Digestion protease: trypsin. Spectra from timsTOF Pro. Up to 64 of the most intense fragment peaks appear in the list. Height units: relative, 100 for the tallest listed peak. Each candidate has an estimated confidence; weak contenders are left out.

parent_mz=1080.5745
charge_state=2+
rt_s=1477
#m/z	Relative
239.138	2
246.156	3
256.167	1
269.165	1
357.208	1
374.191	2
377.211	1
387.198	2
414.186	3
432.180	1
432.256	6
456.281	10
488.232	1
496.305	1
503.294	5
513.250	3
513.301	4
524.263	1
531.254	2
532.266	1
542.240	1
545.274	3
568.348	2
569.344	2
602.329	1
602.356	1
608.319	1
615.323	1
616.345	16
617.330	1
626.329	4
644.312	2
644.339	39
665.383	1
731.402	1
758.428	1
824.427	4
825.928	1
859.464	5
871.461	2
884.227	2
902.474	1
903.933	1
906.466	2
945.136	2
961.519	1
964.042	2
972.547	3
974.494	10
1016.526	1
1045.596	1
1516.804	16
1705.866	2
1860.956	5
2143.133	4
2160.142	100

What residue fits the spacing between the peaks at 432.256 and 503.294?
It works out to 71.038, which fits alanine (A) (residue mass 71.037).

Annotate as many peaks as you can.
  246.156 y2
  432.256 y4
  503.294 y5
  602.356 y6
  731.402 y7
  859.464 y8
  972.547 y9
  1516.804 y14
  824.427 y15²⁺
  902.474 y17²⁺
  1860.956 y18
  974.494 y19²⁺
  357.208 b4
  456.281 b5
  513.301 b6
  644.339 b7
  1016.526 b10
  626.329 b7-H2O
  616.345 a7
  2160.142 prec

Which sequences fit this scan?
VISGVGMPQFTAIQEVASVAR
ID confidence: 99%